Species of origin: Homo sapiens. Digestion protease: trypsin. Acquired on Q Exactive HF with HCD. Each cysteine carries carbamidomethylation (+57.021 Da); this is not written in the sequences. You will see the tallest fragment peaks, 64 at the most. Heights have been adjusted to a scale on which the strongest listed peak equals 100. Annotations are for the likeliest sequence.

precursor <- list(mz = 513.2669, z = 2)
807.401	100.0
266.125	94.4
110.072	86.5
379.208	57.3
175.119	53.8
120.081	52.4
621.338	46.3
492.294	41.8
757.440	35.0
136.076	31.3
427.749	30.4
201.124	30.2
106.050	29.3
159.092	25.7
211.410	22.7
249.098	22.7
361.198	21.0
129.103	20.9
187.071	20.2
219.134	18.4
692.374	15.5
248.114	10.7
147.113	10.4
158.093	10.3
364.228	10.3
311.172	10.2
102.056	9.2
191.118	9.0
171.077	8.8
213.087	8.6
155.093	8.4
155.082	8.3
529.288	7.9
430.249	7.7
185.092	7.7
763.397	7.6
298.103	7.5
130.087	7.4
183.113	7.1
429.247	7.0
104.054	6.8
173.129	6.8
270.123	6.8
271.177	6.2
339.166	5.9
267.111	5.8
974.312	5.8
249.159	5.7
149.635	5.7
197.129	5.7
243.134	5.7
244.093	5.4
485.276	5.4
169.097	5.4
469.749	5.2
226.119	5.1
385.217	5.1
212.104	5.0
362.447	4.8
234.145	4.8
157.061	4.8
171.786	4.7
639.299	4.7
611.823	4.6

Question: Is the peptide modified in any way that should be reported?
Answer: No, none.

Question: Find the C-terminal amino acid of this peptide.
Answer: Serine [S].

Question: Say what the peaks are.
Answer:
106.050 → y1
219.134 → y2
266.125 → b2
379.208 → b3
492.294 → b4
621.338 → b5
311.172 → b5++
692.374 → b6
807.401 → b7
201.124 → y2-H2O
248.114 → b2-H2O
249.098 → b2-NH3
361.198 → b3-H2O
187.071 → internal-AD
243.134 → internal-LE
102.056 → imm. E
110.072 → imm. H

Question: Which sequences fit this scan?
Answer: HQLLEADIS (0.99)

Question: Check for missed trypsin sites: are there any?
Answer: Count: 0.

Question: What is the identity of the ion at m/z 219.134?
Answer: At m/z 219.134: y2, corresponding to the last 2 residues (IS), charge 1+.

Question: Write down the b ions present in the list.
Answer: b2, b3, b4, b5, b6 and b7.

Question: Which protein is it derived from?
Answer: Spectrin alpha chain, non-erythrocytic 1 (SPTAN1, Q13813), residues 1700 to 1708.